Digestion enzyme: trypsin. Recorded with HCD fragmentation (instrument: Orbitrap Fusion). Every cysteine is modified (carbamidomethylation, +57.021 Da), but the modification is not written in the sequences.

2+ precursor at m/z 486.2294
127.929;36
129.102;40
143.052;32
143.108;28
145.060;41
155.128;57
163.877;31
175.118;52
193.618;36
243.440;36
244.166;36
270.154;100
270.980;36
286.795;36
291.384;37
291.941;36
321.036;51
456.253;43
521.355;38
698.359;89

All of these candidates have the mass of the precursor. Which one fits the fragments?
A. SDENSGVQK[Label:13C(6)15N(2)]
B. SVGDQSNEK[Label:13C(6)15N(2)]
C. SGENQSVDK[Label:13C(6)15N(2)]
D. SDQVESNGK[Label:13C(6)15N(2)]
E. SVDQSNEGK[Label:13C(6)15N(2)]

C: SGENQSVDK[Label:13C(6)15N(2)]. Count of matched b and y ions: 1 for A, 1 for B, 5 for C, 1 for D and 1 for E.

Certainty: 99%
What each peak is: 270.154 y2, 698.359 y6, 155.128 y1, 456.253 y4, 145.060 b2